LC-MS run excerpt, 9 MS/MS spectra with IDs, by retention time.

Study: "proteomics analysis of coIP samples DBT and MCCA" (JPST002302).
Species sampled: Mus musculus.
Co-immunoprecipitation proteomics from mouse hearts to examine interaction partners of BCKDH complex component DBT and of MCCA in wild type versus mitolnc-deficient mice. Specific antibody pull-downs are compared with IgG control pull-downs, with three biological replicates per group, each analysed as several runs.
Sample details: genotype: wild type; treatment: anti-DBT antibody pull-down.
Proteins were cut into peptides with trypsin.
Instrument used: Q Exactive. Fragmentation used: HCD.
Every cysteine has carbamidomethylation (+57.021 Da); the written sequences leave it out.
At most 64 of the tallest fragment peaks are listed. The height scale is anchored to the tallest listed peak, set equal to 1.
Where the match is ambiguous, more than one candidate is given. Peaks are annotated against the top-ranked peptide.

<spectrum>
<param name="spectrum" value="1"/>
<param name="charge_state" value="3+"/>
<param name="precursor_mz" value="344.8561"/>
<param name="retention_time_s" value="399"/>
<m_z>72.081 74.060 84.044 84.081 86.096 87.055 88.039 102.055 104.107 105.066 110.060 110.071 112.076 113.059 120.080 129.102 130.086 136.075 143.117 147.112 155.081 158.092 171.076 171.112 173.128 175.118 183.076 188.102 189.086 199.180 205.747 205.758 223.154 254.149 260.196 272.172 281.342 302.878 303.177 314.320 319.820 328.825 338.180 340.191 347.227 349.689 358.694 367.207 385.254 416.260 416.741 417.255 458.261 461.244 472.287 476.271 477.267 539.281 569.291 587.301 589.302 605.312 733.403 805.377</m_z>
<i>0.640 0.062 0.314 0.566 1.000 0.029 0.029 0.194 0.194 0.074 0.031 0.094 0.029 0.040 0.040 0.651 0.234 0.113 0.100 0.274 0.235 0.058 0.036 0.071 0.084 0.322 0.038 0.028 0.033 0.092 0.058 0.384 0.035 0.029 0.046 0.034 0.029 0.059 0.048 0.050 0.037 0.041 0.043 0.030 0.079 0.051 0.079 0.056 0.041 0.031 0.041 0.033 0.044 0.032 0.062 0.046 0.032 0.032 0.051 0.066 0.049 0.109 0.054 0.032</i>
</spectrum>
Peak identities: y1 = 147.112, y1²⁺ = 74.060, y2 = 260.196, y3 = 347.227, y4 = 476.271, y5 = 605.312, y6 = 733.403, y6²⁺ = 367.207, y7²⁺ = 416.741, y1-H2O = 129.102, y1-NH3 = 130.086, y4-H2O = 458.261, y5-H2O = 587.301, y6-NH3²⁺ = 358.694, b2-H2O = 183.076, b5-H2O = 539.281, a1 = 102.055, internal AV-CO = 143.117, internal AV = 171.112, imm. V = 72.081, imm. E-H2O = 84.044, imm. K-NH3 = 84.081, imm. L/I = 86.096
Candidate sequences:
  EAVKEESIK 99%

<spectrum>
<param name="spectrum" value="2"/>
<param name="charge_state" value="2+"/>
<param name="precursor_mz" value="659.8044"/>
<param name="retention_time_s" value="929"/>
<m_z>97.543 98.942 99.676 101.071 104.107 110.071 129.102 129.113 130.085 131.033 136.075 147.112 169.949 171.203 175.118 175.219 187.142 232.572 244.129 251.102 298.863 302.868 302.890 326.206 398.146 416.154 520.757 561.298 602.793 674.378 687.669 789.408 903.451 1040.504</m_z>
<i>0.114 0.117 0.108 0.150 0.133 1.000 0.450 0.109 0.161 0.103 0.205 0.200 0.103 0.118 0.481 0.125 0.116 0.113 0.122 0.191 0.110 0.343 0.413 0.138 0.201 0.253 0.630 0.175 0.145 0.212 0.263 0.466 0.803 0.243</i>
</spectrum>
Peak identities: y1 = 175.118, y5 = 561.298, y6 = 674.378, y7 = 789.408, y8 = 903.451, y9 = 1040.504, y9²⁺ = 520.757, b3 = 416.154, b3-H2O = 398.146, a2 = 251.102, imm. H = 110.071, imm. R = 129.113, imm. Y = 136.075
Candidate sequences:
  DYHNDLSAVER 99%

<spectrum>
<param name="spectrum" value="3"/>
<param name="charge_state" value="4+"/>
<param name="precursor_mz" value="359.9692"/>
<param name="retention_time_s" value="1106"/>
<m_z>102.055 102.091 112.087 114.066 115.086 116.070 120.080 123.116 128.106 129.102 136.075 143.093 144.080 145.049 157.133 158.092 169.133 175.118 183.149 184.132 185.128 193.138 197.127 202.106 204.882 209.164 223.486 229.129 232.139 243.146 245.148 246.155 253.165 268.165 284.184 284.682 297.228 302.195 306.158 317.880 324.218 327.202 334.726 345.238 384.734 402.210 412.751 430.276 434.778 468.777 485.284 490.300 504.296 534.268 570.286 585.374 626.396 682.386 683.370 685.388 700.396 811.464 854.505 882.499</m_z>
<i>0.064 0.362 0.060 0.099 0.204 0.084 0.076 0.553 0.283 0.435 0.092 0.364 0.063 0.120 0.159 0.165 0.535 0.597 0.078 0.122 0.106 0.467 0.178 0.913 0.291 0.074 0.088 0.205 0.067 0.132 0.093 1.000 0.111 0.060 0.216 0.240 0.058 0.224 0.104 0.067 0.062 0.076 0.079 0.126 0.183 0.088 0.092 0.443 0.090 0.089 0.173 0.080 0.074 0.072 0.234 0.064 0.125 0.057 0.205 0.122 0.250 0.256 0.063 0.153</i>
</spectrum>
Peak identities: y1 = 175.118, y2 = 246.155, y4 = 430.276, y6 = 626.396, b4 = 570.286, b5 = 683.370, b6 = 811.464, b8²⁺ = 504.296, y1-NH3 = 158.092, y2-NH3 = 229.129, y9-NH3²⁺ = 490.300, a1 = 128.106, internal PVA = 268.165, imm. E = 102.055, imm. R-NH3 = 112.087
Candidate sequences:
  (ac)-LREELKPVALAR 98%

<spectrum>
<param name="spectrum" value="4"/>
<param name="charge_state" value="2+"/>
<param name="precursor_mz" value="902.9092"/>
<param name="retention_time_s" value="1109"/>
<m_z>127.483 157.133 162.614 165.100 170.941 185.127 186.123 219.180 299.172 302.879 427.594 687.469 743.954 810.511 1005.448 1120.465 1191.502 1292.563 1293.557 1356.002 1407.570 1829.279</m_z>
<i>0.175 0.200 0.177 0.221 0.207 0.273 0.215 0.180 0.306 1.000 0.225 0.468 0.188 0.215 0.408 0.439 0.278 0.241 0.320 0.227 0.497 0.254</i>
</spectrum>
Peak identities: y8 = 1005.448, y9 = 1120.465, y10 = 1191.502, y11 = 1292.563, y12 = 1407.570, b2 = 185.127, b3 = 299.172, a2 = 157.133, y11 isotope = 1293.557
Candidate sequences:
  IANVDTADTATYYCAR 90%

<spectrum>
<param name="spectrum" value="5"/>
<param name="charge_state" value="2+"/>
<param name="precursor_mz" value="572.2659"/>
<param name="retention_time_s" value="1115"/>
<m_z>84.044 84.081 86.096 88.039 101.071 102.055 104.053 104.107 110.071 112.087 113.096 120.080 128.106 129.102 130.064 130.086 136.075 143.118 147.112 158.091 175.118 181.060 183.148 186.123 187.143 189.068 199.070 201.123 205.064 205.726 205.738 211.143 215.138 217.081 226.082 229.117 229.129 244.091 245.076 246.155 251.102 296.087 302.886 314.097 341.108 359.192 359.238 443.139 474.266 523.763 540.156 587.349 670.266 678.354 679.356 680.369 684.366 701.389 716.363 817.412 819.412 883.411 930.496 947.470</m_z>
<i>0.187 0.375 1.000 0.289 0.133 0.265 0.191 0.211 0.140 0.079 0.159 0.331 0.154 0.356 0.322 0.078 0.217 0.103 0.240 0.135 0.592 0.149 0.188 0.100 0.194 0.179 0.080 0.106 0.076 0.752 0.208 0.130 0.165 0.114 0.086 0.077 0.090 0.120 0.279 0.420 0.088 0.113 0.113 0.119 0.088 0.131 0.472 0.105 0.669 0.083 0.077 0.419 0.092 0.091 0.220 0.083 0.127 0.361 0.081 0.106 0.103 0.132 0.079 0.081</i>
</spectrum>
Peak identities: y1 = 175.118, y2 = 246.155, y3 = 359.238, y4 = 474.266, y5 = 587.349, y6 = 701.389, b2 = 199.070, b3 = 314.097, b4 = 443.139, b6 = 670.266, y1-NH3 = 158.091, y2-NH3 = 229.129, y6-NH3 = 684.366, b2-H2O = 181.060, b3-H2O = 296.087, b5-NH3 = 540.156, a1 = 84.044, imm. L/I = 86.096, imm. D = 88.039, imm. Q = 101.071, imm. E = 102.055, imm. R-NH3 = 112.087
Candidate sequences:
  (pyro)-QSDENLDLAR 99%

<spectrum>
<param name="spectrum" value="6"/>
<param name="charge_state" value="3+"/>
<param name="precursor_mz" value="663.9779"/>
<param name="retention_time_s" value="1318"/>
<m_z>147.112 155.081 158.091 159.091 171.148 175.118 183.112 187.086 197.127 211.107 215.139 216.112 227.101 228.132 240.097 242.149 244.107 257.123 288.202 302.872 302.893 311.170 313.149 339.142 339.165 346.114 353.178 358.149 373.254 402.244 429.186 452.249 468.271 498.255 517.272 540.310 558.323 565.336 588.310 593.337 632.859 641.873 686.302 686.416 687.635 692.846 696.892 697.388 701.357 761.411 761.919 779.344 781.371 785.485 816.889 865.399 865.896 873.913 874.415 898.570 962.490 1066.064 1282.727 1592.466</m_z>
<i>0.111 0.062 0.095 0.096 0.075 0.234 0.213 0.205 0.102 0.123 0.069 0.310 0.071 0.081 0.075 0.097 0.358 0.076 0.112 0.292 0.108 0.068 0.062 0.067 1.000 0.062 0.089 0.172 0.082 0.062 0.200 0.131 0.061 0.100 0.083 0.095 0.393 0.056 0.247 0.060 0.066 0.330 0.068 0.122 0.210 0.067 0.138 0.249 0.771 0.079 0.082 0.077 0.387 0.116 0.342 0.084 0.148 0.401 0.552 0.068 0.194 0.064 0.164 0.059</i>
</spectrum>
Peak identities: y1 = 175.118, y3 = 373.254, y8 = 962.490, y10²⁺ = 588.310, y12²⁺ = 701.357, y13²⁺ = 781.371, y14²⁺ = 816.889, y15²⁺ = 873.913, b2 = 244.107, b3 = 358.149, b4 = 429.186, y1-NH3 = 158.091, y12-NH3²⁺ = 692.846, y15-NH3²⁺ = 865.399, a2 = 216.112, internal NAC = 346.114, imm. W = 159.091, y15-NH3²⁺ isotope = 865.896, y15²⁺ isotope = 874.415
Candidate sequences:
  GWNACPEGRPEFSEVVR 99%

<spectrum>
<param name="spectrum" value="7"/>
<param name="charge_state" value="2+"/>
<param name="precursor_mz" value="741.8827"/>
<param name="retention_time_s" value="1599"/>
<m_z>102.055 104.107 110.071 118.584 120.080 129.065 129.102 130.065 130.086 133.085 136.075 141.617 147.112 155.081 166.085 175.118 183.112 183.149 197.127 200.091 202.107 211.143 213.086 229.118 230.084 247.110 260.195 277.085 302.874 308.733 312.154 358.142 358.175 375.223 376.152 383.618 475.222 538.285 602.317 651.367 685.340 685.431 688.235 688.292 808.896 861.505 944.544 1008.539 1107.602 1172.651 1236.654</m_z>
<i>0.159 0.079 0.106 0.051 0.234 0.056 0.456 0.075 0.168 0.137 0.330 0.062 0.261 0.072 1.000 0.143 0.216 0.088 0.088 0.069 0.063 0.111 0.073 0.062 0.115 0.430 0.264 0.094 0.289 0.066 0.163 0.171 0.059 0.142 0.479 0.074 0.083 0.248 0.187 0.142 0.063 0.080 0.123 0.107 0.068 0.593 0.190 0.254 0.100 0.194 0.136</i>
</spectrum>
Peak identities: y1 = 147.112, y2 = 260.195, y3 = 375.223, y4 = 538.285, y5 = 651.367, y7 = 861.505, y8 = 1008.539, y9 = 1107.602, y10 = 1236.654, b2 = 247.110, b3 = 376.152, b4 = 475.222, y1-H2O = 129.102, y1-NH3 = 130.086, y8-CH4SO = 944.544, y10-CH4SO = 1172.651, b2-CH4SO = 183.112, b3-CH4SO = 312.154, b3-H2O = 358.142, internal PL-CO = 183.149, internal PL = 211.143, internal EV = 229.118, internal M(ox)E = 277.085, internal PLIYD = 602.317, imm. E = 102.055, imm. Y = 136.075
Candidate sequences:
  VM(ox)EVM(ox)PLIYDLK 99%

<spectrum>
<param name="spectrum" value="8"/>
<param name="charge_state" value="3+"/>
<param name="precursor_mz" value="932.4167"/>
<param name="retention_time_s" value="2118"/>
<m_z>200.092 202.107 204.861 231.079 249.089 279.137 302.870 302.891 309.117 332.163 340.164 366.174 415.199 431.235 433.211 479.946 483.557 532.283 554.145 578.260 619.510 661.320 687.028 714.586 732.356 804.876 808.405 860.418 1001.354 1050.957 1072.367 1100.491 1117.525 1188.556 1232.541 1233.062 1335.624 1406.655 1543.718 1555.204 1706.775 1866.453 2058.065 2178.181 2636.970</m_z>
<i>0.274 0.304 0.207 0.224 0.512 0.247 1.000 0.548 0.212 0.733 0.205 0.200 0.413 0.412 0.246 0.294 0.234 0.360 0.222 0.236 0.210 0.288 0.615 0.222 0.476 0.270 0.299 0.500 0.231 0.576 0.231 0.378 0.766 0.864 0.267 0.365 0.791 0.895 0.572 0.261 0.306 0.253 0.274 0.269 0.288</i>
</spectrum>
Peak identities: y4 = 431.235, y5 = 532.283, y6 = 661.320, y7 = 732.356, y8 = 860.418, y11 = 1117.525, y12 = 1188.556, y13 = 1335.624, y14 = 1406.655, y15 = 1543.718, y16 = 1706.775, y19²⁺ = 1050.957, y20²⁺ = 1100.491, y22²⁺ = 1232.541, b3 = 332.163, b4 = 433.211, b4-H2O = 415.199, b5-H2O = 578.260, internal M(ox)T-H2O = 231.079, internal M(ox)T = 249.089
Candidate sequences:
  AIM(ox)TYVSCFYHAFAGAEQAETAANR 99%

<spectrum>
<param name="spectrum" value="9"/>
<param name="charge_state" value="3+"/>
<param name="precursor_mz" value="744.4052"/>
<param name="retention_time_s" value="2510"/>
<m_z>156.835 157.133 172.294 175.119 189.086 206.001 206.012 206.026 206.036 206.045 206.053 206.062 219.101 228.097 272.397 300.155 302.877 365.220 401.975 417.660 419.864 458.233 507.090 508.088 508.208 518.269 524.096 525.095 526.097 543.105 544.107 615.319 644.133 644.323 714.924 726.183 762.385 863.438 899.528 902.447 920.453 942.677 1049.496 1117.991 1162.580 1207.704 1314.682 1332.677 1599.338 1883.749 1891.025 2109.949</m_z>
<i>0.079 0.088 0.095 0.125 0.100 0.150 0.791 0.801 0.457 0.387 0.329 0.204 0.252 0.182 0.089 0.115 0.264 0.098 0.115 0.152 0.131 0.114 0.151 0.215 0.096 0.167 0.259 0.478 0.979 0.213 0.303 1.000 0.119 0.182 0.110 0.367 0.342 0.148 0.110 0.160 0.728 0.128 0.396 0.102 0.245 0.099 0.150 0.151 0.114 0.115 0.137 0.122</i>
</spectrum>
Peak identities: y1 = 175.119, y5 = 518.269, y6 = 615.319, y7 = 762.385, y8 = 863.438, y9 = 920.453, y10 = 1049.496, y11 = 1162.580, y13 = 1332.677, b2 = 189.086, y9-H2O = 902.447, y13-H2O = 1314.682, b3-H2O = 228.097, internal LEG = 300.155
Candidate sequences:
  STGVALSIAVGLLEGTFPNTGAR 90%